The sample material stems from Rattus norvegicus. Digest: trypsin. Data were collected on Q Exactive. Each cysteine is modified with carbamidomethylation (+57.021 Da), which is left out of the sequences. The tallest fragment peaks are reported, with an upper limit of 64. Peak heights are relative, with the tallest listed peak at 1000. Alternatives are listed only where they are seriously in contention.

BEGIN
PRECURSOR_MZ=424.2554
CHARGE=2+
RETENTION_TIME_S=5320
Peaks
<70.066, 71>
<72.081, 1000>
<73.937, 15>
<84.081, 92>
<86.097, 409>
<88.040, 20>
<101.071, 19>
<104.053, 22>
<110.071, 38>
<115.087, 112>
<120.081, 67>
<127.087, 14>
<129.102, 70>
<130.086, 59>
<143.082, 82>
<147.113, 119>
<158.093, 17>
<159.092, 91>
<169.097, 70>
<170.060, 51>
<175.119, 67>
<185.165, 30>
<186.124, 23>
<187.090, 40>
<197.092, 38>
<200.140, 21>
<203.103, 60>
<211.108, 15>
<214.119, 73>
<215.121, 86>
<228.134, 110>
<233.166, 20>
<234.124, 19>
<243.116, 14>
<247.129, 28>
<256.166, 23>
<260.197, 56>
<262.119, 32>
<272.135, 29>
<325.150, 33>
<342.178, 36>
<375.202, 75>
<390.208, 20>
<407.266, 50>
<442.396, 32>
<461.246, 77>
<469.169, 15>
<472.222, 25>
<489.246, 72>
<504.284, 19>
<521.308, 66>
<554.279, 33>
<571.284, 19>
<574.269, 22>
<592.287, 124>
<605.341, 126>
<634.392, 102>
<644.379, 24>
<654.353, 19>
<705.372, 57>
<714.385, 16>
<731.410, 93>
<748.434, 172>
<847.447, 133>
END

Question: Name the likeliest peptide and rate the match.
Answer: VNLNFIK
Match confidence: confident
Alternative assignments: -

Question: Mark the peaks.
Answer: 72.081 Imm-V; 84.081 Imm-K-NH3; 86.097 Imm-L/I; 120.081 Imm-F; 129.102 y(1)-H2O; 130.086 y(1)-NH3; 147.113 y(1); 186.124 a(2); 197.092 b(2)-NH3; 200.140 int. NL-CO; 214.119 b(2); 228.134 int. NL; 234.124 int. NF-CO; 260.197 y(2); 262.119 int. NF; 342.178 int. NLN; 375.202 int. LNF; 407.266 y(3); 489.246 int. NLNF; 504.284 y(4)-NH3; 521.308 y(4); 571.284 b(5)-NH3; 634.392 y(5); 731.410 y(6)-NH3; 748.434 y(6)

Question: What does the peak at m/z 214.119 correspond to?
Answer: m/z 214.119 is labelled b(2), which refers to the first 2 residues (VN), charge 1+.

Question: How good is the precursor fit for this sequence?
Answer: Compared with the calculated m/z (424.2554), the error amounts to -0.1 ppm.